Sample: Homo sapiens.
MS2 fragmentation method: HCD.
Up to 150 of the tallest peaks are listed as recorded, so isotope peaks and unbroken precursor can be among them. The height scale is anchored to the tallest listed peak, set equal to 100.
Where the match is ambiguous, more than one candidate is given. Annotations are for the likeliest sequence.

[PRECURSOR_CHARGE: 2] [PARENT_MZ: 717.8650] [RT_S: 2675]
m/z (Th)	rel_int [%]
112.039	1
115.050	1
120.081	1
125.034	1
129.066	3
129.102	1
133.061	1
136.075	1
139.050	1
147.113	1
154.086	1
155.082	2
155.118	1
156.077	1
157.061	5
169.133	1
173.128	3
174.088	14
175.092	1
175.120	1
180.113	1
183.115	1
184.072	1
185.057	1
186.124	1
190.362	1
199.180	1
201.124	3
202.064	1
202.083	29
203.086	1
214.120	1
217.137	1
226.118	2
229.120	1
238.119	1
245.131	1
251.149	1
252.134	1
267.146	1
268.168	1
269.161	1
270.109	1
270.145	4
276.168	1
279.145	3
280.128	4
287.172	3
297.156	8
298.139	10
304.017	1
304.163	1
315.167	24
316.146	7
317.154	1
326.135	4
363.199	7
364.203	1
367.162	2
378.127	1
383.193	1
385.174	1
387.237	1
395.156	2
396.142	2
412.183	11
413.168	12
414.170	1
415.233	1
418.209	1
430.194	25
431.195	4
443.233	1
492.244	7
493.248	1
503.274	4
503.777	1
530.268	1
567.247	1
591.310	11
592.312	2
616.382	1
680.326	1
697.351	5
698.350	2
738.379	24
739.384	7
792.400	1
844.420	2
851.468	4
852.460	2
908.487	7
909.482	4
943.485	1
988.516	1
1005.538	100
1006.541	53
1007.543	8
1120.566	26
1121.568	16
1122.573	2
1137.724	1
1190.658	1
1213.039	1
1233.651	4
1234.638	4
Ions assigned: 120.081 is imm F; 155.082 is PG internal; 173.128 is SL-CO internal; 174.088 is a2; 175.092 is a2 M+1; 175.120 is y1; 183.115 is SL-H2O internal; 184.072 is b2-H2O; 185.057 is b2-NH3; 201.124 is SL internal; 202.083 is b2; 203.086 is b2 M+1; 229.120 is LD internal; 268.168 is PGL internal; 270.109 is DPG internal; 276.168 is y2; 287.172 is a3; 297.156 is b3-H2O; 298.139 is b3-NH3; 315.167 is b3; 363.199 is y3; 364.203 is y3 M+1; 383.193 is LDPG internal; 412.183 is b4-H2O; 413.168 is b4-NH3; 414.170 is b4-NH3 M+1; 415.233 is PGLF internal; 430.194 is b4; 431.195 is b4 M+1; 492.244 is y4; 493.248 is y4 M+1; 503.274 is y9 2+; 503.777 is y9 2+ M+1; 567.247 is b6-NH3; 591.310 is y5; 592.312 is y5 M+1; 680.326 is b7-NH3; 697.351 is b7; 698.350 is b7 M+1; 738.379 is y6; 739.384 is y6 M+1; 844.420 is b8; 851.468 is y7; 908.487 is y8; 909.482 is y8 M+1; 943.485 is b9; 988.516 is y9-NH3; 1005.538 is y9; 1006.541 is y9 M+1; 1007.543 is y9 M+2; 1120.566 is y10; 1121.568 is y10 M+1; 1122.573 is y10 M+2; 1233.651 is y11
Ranking:
1) NSLDPGLFVESTR: 99%
Mods: none | Elemental formula: C62H99N17O22 | Monoisotopic mass: 1433.7151 Da | Mass error: +0.3 ppm | Explained intensity: 87% | Neutral mass: 1433.715 Da